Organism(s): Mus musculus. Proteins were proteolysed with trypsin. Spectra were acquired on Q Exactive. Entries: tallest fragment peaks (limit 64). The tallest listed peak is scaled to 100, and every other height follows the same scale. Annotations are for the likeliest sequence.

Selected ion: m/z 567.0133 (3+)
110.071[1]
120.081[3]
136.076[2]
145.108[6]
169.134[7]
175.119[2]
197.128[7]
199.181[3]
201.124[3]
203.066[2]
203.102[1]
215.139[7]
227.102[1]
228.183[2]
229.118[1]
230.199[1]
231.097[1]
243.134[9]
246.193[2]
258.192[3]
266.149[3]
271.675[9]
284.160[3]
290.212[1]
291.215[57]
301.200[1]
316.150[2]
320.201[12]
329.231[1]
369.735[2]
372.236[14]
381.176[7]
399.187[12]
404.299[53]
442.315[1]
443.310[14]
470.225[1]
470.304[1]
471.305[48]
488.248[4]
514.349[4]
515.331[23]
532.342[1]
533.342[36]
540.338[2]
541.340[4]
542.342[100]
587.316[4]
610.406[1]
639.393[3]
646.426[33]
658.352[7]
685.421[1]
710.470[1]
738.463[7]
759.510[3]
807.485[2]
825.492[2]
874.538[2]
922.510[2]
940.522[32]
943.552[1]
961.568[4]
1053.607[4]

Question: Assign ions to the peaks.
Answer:
- 291.215: y1 +K[iTRAQ4plex]
- 404.299: y2 +I
- 533.342: y3 +E
- 646.426: y4 +I
- 759.510: y5 +I
- 874.538: y6 +D
- 961.568: y7 +S
- 258.192: b1 +[iTRAQ4plex]-L
- 372.236: b2 +N
- 471.305: b3 +V
- 542.342: b4 +A
- 639.393: b5 +P
- 738.463: b6 +V
- 825.492: b7 +S
- 940.522: b8 +D
- 1053.607: b9 +I
- 515.331: y3-H2O
- 943.552: y7-H2O
- 807.485: b7-H2O
- 922.510: b8-H2O
- 230.199: a1
- 443.310: a3
- 514.349: a4
- 710.470: a6
- 169.134: internal PV-CO
- 197.128: internal PV
- 201.124: internal DI-CO
- 203.066: internal SD
- 215.139: internal IE-CO
- 229.118: internal DI
- 243.134: internal IE
- 266.149: internal PVS-H2O
- 284.160: internal PVS
- 316.150: internal SDI
- 399.187: internal PVSD
- 145.108: intact tag

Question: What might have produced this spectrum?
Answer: [iTRAQ4plex]-LNVAPVSDIIEIK[iTRAQ4plex] (0.99)

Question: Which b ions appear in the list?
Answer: b1, b2, b3, b4, b5, b6, b7, b8 and b9.

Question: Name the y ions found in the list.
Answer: y1, y2, y3, y4, y5, y6 and y7.